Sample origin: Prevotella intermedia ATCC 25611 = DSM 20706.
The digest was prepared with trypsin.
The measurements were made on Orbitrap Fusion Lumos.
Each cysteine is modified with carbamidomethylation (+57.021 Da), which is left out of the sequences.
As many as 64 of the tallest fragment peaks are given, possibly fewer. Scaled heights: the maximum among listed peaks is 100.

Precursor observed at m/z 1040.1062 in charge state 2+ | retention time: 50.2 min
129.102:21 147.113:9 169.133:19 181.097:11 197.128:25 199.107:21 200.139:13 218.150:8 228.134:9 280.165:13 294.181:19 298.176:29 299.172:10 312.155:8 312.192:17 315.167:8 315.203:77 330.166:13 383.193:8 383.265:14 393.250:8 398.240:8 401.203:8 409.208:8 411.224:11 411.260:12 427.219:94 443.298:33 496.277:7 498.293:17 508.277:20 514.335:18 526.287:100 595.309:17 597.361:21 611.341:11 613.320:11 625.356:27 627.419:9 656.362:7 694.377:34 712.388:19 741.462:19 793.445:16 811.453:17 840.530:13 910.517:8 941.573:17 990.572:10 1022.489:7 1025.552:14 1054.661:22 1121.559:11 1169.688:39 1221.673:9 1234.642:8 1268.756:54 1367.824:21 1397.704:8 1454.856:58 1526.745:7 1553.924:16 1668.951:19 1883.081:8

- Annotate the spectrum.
  147.113 (y(1) +K); 218.150 (y(2) +A); 315.203 (y(3) +P); 443.298 (y(4) +K); 514.335 (y(5) +A); 627.419 (y(6) +L); 741.462 (y(7) +N); 840.530 (y(8) +V); 941.573 (y(9) +T); 1054.661 (y(10) +L); 1169.688 (y(11) +D); 1268.756 (y(12) +V); 1367.824 (y(13) +V); 1454.856 (y(14) +S); 1553.924 (y(15) +V); 1668.951 (y(16) +D); 1883.081 (y(18) +TL); 990.572 (y(19)(2+) +P); 197.128 (b(2) +VP); 298.176 (b(3) +T); 411.260 (b(4) +L); 526.287 (b(5) +D); 625.356 (b(6) +V); 712.388 (b(7) +S); 811.453 (b(8) +V); 910.517 (b(9) +V); 1025.552 (b(10) +D); 129.102 (y(1)-H2O); 200.139 (y(2)-H2O); 280.165 (b(3)-H2O); 393.250 (b(4)-H2O); 508.277 (b(5)-H2O); 694.377 (b(7)-H2O); 793.445 (b(8)-H2O); 1221.673 (b(12)-H2O); 169.133 (a(2)); 383.265 (a(4)); 498.293 (a(5)); 597.361 (a(6)); 181.097 (int. PT-H2O); 199.107 (int. PT); 228.134 (int. NL); 294.181 (int. PTL-H2O); 299.172 (int. NLA); 312.155 (int. TLD-H2O); 312.192 (int. PTL); 315.167 (int. TVN); 330.166 (int. TLD); 398.240 (int. VNLA); 401.203 (int. DVSV); 427.219 (int. PTLD); 613.320 (int. PTLDVS)

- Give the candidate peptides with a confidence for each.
  1. VPTLDVSVVDLTVNLAKPAK [secure, 99%]
Looks chimeric with: GPTAVQEYIVNEVQDVYR [z=2] - 1022.489 (y(8)); 1121.559 (y(9)); 1234.642 (y(10)); 1397.704 (y(11)); 1526.745 (y(12))